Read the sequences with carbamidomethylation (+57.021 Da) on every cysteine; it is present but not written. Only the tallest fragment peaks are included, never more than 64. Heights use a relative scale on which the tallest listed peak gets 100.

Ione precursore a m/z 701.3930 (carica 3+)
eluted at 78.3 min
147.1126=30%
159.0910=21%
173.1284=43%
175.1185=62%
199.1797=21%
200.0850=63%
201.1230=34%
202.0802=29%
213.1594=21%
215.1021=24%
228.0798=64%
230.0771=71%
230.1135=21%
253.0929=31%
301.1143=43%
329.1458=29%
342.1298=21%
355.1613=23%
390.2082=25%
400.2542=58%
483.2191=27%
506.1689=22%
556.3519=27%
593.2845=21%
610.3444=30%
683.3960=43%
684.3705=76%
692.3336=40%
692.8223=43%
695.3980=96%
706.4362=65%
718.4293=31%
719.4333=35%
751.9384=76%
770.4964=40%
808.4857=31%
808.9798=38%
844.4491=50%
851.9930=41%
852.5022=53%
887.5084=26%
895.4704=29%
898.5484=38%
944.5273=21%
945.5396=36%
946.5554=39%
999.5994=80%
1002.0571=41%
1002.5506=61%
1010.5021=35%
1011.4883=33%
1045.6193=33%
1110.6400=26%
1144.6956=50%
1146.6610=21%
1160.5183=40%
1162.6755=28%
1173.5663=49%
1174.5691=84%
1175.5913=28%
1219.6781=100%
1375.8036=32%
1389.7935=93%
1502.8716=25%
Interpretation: VN[Deamidated]NASLIGLGYTQTLRPGVK, 98%
Modified residues: deamidation on N2
Molecular formula: C93H156N26O29
Matched intensity: 41%
Organism: Homo sapiens
Measured neutral mass: 2101.157 Da
Interpreted peaks:
mz,ion
147.1126,y1+
215.1021,b2+
301.1143,internal-N[Deamidated]NA
329.1458,b3+
400.2542,y4+
556.3519,y5+
610.3444,y11++
695.3980,y13++
751.9384,y14++
770.4964,y7+
808.4857,y15++
851.9930,y16++
852.5022,y16++ isotope
887.5084,y17++
898.5484,y8+
944.5273,y18++
999.5994,y9+
1002.0571,y19++
1002.5506,y19++ isotope
1162.6755,y10+
1219.6781,y11+
1389.7935,y13+
1502.8716,y14+

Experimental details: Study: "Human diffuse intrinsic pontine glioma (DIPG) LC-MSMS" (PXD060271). Source organism: Homo sapiens. Proteins were cut into peptides with trypsin. Instrument: Q Exactive HF; fragmentation: HCD.